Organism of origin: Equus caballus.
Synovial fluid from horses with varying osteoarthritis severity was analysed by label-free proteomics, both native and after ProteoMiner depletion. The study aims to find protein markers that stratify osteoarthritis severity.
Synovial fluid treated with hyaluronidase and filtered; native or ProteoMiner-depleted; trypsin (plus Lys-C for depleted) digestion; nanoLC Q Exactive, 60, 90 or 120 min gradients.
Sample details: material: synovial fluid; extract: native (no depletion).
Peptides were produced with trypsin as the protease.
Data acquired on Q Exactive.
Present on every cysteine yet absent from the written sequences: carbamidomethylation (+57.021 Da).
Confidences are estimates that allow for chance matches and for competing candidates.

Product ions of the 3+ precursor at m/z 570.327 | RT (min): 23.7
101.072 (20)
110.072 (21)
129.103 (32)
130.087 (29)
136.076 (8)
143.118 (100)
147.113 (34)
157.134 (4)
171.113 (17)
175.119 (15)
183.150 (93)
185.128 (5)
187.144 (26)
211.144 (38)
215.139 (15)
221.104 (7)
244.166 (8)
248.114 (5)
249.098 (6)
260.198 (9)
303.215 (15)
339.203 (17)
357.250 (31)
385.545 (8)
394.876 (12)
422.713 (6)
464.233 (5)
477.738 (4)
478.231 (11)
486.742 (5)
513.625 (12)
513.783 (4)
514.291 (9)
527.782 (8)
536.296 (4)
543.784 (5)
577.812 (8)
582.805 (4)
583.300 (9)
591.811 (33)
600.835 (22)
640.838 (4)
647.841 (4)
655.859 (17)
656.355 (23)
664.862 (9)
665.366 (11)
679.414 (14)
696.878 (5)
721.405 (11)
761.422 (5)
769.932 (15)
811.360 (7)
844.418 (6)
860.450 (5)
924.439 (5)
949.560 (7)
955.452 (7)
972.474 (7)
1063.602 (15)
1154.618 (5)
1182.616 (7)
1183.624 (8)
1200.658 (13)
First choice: AVPIQHNNRPPQPLK
Est. probability: 0.99
Matched intensity: 64%
Taxon: Equus caballus
Residues the ladder does not order: A1-V2, N8-R9, P10-Q12
Identified fragments: 101.072 = imm. Q, 110.072 = imm. H, 129.103 = y1-18, 130.087 = y1-17, 143.118 = a2, 147.113 = y1, 171.113 = b2, 183.150 = int. PI-28, 211.144 = int. PI, 260.198 = y2, 339.203 = int. PIQ, 357.250 = y3, 513.625 = y13^3+, 600.835 = y10^2+, 656.355 = y11-17^2+, 664.862 = y11^2+, 665.366 = y11^2+ 13C, 679.414 = y6, 721.405 = y12^2+, 761.422 = y13-17^2+, 769.932 = y13^2+, 949.560 = y8, 1063.602 = y9, 1200.658 = y10